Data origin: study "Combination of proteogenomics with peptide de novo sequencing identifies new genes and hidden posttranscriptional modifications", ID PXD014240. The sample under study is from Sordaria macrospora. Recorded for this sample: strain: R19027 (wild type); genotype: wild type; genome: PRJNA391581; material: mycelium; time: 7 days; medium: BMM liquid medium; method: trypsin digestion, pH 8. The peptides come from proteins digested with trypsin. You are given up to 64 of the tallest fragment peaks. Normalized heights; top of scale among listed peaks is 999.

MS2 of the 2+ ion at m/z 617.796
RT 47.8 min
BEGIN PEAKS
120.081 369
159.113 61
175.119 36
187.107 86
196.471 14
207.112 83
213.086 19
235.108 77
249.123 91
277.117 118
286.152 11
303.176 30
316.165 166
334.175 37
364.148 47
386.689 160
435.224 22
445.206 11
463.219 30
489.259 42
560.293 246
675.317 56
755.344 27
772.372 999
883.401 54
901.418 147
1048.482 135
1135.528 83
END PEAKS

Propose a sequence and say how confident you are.
VSFEPDAWQR [very high, 99%]

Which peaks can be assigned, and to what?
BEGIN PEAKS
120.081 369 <F immonium>
159.113 61 <a2>
175.119 36 <y1>
187.107 86 <b2>
196.471 14 <n/a>
207.112 83 <int. SF-CO>
213.086 19 <int. PD>
235.108 77 <int. SF>
249.123 91 <int. FE-CO>
277.117 118 <int. FE>
286.152 11 <y2-NH3>
303.176 30 <y2>
316.165 166 <b3-H2O>
334.175 37 <b3>
364.148 47 <int. SFE>
386.689 160 <y6^2>
435.224 22 <a4>
445.206 11 <b4-H2O>
463.219 30 <b4>
489.259 42 <y3>
560.293 246 <y4>
675.317 56 <y5>
755.344 27 <y6-NH3>
772.372 999 <y6>
883.401 54 <y7-H2O>
901.418 147 <y7>
1048.482 135 <y8>
1135.528 83 <n/a>
END PEAKS